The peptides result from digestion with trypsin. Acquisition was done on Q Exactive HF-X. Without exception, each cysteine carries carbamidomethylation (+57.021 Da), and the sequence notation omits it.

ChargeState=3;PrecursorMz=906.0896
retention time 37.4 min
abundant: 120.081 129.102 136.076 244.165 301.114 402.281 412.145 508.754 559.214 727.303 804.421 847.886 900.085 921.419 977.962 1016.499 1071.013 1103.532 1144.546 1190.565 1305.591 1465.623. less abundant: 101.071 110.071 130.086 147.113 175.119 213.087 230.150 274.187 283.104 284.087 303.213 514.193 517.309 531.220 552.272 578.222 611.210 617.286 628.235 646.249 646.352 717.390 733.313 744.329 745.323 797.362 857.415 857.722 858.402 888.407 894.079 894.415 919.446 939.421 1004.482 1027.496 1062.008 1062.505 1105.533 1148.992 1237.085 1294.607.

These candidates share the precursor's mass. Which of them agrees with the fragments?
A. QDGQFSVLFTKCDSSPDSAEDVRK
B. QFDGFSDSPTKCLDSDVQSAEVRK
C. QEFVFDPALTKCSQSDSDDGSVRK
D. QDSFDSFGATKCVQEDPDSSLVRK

Option A. Matching the b and y ions to the spectrum gives 26 for A, 4 for B, 4 for C and 6 for D.

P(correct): 0.99
Fragment assignments: 147.11 is y1; 303.21 is y2; 402.28 is y3; 517.31 is y4; 646.35 is y5; 717.39 is y6; 804.42 is y7; 919.45 is y8; 1016.50 is y9; 508.75 is y9^2+; 1103.53 is y10; 552.27 is y10^2+; 1190.57 is y11; 1305.59 is y12; 1465.62 is y13; 733.31 is y13^2+; 797.36 is y14^2+; 847.89 is y15^2+; 921.42 is y16^2+; 977.96 is y17^2+; 1027.50 is y18^2+; 1071.01 is y19^2+; 1144.55 is y20^2+; 1237.09 is y22^2+; 1294.61 is y23^2+; 301.11 is b3; 129.10 is y1-H2O; 130.09 is y1-NH3; 1062.01 is y19-H2O^2+; 1062.51 is y19-NH3^2+; 283.10 is b3-H2O; 284.09 is b3-NH3; 412.15 is b4-NH3; 559.21 is b5-NH3; 646.25 is b6-NH3; 744.33 is b7-H2O; 857.42 is b8-H2O; 858.40 is b8-NH3; 1004.48 is b9-H2O; 1105.53 is b10-H2O; 1148.99 is b21-H2O^2+; 101.07 is a1; 900.09 is prec-H2O^3+; 213.09 is int(PD); 230.15 is int(TK); 120.08 is imm(F)